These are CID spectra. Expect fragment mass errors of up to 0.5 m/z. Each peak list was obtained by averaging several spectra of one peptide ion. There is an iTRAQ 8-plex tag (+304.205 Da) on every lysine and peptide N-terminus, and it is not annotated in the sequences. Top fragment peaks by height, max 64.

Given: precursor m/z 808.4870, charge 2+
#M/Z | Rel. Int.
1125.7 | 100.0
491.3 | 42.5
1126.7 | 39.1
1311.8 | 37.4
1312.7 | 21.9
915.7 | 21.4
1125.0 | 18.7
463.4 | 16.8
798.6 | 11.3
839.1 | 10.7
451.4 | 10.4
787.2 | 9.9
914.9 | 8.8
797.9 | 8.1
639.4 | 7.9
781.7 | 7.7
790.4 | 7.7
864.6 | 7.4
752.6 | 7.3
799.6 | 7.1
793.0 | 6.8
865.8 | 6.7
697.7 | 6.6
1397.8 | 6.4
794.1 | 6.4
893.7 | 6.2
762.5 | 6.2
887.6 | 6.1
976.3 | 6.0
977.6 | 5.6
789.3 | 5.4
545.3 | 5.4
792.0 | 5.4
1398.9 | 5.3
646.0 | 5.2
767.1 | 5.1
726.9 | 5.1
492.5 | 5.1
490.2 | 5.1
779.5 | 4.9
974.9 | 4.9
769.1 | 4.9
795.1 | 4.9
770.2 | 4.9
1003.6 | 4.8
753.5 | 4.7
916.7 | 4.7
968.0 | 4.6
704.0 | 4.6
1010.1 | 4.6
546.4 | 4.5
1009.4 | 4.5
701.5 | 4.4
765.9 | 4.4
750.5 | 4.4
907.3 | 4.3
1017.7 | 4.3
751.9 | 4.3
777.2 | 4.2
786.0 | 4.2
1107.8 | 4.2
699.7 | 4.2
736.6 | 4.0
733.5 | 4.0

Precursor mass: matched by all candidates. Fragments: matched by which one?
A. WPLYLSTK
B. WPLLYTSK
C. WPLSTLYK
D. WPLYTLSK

A, WPLYLSTK.

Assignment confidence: probable
Ion assignments:
- 451.4: y1
- 639.4: y3
- 752.6: y4
- 915.7: y5
- 1125.7: y7
- 491.3: b1
- 701.5: b3
- 864.6: b4
- 977.6: b5
- 1107.8: y7-18
- 463.4: a1
- 916.7: y5 iso1
- 1126.7: y7 iso1